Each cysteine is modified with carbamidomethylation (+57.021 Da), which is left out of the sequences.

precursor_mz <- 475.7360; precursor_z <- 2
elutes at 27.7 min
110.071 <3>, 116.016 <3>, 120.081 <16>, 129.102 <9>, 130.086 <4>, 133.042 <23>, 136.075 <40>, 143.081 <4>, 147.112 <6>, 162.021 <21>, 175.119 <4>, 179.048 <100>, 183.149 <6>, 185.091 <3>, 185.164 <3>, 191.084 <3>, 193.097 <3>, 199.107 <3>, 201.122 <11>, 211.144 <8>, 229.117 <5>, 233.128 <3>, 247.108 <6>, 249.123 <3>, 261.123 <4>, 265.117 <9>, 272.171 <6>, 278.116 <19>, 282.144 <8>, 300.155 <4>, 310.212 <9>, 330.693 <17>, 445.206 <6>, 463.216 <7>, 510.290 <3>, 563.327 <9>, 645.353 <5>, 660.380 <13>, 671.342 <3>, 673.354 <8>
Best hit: YPTTPIVC
Conf.: probable, 95%
Modified residues: only the fixed ones
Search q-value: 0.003
Neutral mass: 949.457 Da
Cleavage: one end was not made by the enzyme
Order not fixed by the main ion series: Y1-P2, P5-I6
Peak assignments: y1 = 179.048, y2 = 278.116, b2 = 261.123, b4 = 463.216, b6 = 673.354, b4-H2O = 445.206, a2 = 233.128, internal PI-CO = 183.149, internal PT = 199.107, internal PI = 211.144, internal PTT-H2O = 282.144, internal PTT = 300.155, internal PIV = 310.212, internal PTTPI = 510.290, Imm-C(cam) = 133.042, Imm-Y = 136.075

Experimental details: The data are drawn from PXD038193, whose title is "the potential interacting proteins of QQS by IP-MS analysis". This sample is of Arabidopsis thaliana origin. Protein cleavage by trypsin. Instrument = LTQ; fragmentation = HCD.